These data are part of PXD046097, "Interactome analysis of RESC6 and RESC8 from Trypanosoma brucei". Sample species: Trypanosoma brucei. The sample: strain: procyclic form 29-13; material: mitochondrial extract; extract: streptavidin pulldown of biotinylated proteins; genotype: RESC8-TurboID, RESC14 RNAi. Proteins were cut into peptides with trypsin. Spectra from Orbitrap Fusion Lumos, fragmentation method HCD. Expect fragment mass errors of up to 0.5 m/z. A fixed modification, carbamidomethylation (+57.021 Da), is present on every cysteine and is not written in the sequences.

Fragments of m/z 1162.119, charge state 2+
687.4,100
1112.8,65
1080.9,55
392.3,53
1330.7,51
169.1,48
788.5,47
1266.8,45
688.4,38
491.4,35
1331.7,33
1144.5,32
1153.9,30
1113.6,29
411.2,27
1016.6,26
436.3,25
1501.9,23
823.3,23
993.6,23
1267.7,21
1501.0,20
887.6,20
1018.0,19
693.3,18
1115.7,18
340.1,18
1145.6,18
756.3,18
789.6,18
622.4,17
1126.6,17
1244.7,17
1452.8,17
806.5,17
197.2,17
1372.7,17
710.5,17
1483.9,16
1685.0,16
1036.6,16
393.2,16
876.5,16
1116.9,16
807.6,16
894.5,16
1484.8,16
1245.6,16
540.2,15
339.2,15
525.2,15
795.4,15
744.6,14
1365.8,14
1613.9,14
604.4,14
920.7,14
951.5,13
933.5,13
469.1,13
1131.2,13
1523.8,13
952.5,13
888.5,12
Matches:
- APLEGGNALQQEVEVTPVVGTSK (prob. 99%)
Molecular formula: C100H167N27O36; Monoisotopic mass: 2322.2067 Da; Intensity explained: 54%; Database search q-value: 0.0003; Protein: Electron transfer flavoprotein subunit alpha (Tb11.02.5530, Q384Q2); Position in protein: 165-187; Taxon: Trypanosoma brucei; Residues the ladder does not order: L3-E4, P17-V18, G20-K23
Explained peaks:
687.4,100 y7
1112.8,65 ?
1080.9,55 ?
392.3,53 y4
1330.7,51 ?
169.1,48 b2
788.5,47 y8
1266.8,45 ?
688.4,38 y7+i
491.4,35 y5
1331.7,33 ?
1144.5,32 ?
1153.9,30 precursor-NH3²⁺
1113.6,29 ?
411.2,27 b4
1016.6,26 y10
436.3,25 ?
1501.9,23 y14+i
823.3,23 b9
993.6,23 ?
1267.7,21 ?
1501.0,20 y14
887.6,20 y9
1018.0,19 ?
693.3,18 b8-NH3
1115.7,18 y11
340.1,18 ?
1145.6,18 ?
756.3,18 ?
789.6,18 y8+i
622.4,17 b7-NH3
1126.6,17 y22²⁺
1244.7,17 y12
1452.8,17 ?
806.5,17 b9-NH3
197.2,17 ?
1372.7,17 y13
710.5,17 b8
1483.9,16 y14-NH3
1685.0,16 y16
1036.6,16 ?
393.2,16 ?
876.5,16 ?
1116.9,16 y11+i
807.6,16 ?
894.5,16 ?
1484.8,16 y14-NH3+i
1245.6,16 y12+i
540.2,15 ?
339.2,15 ?
525.2,15 b6
795.4,15 a9
744.6,14 ?
1365.8,14 ?
1613.9,14 y15
604.4,14 ?
920.7,14 ?
951.5,13 b10
933.5,13 b10-H2O
469.1,13 ?
1131.2,13 ?
1523.8,13 ?
952.5,13 ?
888.5,12 y9+i